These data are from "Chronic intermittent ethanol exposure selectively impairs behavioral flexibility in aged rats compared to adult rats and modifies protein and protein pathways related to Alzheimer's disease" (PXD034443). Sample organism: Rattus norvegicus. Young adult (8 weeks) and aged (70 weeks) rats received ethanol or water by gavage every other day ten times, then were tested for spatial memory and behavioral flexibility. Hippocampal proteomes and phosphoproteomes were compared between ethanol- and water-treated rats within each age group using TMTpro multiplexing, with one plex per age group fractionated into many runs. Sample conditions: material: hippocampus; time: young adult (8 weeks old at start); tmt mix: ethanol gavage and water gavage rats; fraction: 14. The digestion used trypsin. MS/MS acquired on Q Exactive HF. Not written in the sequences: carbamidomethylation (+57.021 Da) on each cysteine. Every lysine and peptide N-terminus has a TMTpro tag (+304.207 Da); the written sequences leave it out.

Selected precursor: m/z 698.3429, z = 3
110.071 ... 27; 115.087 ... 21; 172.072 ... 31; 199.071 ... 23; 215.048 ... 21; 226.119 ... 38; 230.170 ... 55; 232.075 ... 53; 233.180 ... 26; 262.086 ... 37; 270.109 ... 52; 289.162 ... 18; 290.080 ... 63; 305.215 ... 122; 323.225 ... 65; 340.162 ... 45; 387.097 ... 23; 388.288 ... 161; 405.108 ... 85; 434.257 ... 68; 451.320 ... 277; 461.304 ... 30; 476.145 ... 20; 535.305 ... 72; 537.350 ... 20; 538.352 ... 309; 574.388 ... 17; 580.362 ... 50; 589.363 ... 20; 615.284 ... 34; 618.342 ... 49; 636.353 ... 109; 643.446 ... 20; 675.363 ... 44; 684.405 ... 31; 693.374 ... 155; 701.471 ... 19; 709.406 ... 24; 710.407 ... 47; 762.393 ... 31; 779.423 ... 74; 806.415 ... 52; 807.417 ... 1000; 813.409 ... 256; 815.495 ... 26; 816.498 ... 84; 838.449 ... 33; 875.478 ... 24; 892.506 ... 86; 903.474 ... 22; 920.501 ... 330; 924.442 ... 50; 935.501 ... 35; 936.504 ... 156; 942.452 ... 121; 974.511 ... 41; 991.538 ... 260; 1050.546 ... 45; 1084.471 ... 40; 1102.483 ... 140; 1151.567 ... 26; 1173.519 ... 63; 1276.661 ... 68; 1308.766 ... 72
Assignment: ETTGNIACEDCSK (secure)
Modifications: only the fixed ones
Theoretical neutral mass: 2092.0062 Da
Precursor error: +0.3 ppm
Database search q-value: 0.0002
Protein: Voltage-dependent calcium channel subunit alpha-2/delta-3 (Cacna2d3, Q8CFG5)
Protein's organism: Rattus norvegicus
Order taken from the database: D10-C11
Assigned peaks: [(451.32, "y1"), (538.35, "y2"), (813.41, "y4"), (942.45, "y5"), (1102.48, "y6"), (1173.52, "y7"), (434.26, "b1"), (535.31, "b2"), (636.35, "b3"), (693.37, "b4"), (807.42, "b5"), (920.50, "b6"), (991.54, "b7"), (1151.57, "b8"), (924.44, "y5-H2O"), (1084.47, "y6-H2O"), (618.34, "b3-H2O"), (675.36, "b4-H2O"), (903.47, "b6-NH3"), (974.51, "b7-NH3"), (779.42, "a5"), (892.51, "a6"), (172.07, "internal GN"), (232.08, "internal AC"), (262.09, "internal CE-CO"), (290.08, "internal CE"), (387.10, "internal CED-H2O"), (405.11, "internal CED"), (476.15, "internal ACED"), (305.22, "tag ion")]